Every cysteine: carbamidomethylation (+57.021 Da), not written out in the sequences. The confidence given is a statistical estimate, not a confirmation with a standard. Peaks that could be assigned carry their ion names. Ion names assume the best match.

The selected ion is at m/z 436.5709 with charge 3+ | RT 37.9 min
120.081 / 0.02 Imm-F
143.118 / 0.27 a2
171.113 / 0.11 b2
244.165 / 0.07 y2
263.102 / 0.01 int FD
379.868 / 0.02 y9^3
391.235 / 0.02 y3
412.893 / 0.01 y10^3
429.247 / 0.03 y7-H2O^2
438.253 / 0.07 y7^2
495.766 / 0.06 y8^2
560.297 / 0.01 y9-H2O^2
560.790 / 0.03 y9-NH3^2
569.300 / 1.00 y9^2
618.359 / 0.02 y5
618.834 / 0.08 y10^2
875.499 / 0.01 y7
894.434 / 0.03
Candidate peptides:
* AVFDEKNLFPK 0.99
Formula: C62H94N14O17
Error: -1.0 ppm
Intensity explained: 98%
Measured neutral mass: 1306.691 Da
Stretches of unproven order: E5-K6, N7-L8, P10-K11

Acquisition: The sample: run type: standard. Ions fragmented via HCD. The peptides are synthetic standards.